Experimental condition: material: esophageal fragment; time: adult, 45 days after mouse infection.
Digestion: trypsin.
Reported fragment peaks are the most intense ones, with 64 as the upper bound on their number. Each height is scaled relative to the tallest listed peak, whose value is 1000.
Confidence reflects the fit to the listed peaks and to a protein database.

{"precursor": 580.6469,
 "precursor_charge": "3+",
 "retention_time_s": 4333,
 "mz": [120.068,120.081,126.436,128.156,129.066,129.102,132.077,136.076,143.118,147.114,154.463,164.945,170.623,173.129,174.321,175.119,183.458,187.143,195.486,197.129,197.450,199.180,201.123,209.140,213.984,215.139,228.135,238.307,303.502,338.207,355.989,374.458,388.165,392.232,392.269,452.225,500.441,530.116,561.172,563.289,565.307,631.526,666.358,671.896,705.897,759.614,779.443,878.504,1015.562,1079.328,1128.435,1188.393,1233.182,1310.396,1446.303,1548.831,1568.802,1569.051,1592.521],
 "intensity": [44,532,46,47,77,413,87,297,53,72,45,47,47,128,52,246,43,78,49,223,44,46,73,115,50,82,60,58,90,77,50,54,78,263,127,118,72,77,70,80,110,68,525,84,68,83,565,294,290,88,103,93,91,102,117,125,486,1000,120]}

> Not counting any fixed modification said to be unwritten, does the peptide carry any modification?
Yes. To report: cyclisation to pyroglutamate on the N-terminus and carbamidomethylation on C5.

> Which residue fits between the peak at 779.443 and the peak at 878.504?
A gap of 99.061 fits valine (V), residue mass 99.068.

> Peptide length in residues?
The peptide has 14 residues.

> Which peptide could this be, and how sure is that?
{"[-17.0265]-QLLNC[+57.0215]LHVITLYNR": "99%"}

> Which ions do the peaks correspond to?
136.076 imm(Y), 175.119 y1, 197.129 a2, 338.207 b3, 388.165 LNC[+57.0215] internal, 452.225 y3, 565.307 y4, 666.358 y5, 779.443 y6, 878.504 y7, 1015.562 y8

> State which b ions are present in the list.
b3.

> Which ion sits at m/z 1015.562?
That peak, m/z 1015.562, is y8: the last 8 residues (HVITLYNR), charge 1+.

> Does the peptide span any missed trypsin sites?
No site was missed.